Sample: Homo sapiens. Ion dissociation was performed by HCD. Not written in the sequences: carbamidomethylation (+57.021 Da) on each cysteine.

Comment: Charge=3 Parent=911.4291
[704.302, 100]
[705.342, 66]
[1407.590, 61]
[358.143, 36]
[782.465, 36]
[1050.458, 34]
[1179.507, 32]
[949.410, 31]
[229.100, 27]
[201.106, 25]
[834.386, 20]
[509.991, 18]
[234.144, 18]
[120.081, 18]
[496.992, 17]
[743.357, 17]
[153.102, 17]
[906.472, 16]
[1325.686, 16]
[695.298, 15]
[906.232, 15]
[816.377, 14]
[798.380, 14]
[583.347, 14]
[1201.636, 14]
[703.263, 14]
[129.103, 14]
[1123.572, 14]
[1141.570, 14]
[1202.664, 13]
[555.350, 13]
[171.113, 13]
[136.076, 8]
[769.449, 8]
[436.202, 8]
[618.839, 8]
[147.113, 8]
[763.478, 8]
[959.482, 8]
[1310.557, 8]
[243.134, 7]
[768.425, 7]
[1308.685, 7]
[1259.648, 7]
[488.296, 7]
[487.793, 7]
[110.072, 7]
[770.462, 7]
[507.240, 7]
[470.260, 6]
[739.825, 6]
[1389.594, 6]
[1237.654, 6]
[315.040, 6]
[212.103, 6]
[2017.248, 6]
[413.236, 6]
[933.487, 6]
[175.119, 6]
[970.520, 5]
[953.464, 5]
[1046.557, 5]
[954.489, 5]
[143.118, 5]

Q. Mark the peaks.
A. 129.103 [y1-18]; 143.118 [a2]; 147.113 [y1]; 153.102 [b2-18]; 171.113 [b2]; 201.106 [int. PM-28]; 229.100 [int. PM]; 234.144 [y2]; 243.134 [int. LE]; 358.143 [int. PME]; 413.236 [b4]; 436.202 [y4]; 470.260 [b5]; 507.240 [y5]; 555.350 [a6]; 583.347 [b6]; 695.298 [y13-18^2]; 703.263 [int. PMETDE]; 704.302 [y13^2]; 705.342 [y7]; 739.825 [y14^2]; 816.377 [y8-18]; 834.386 [y8]; 949.410 [y9]; 1050.458 [y10]; 1123.572 [b12-18]; 1141.570 [b12]; 1179.507 [y11]; 1310.557 [y12]; 1325.686 [b14]; 1389.594 [y13-18]; 1407.590 [y13]

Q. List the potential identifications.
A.
1) GLLEGIGLDGDTLAPMETDEPTASDSK (near certain)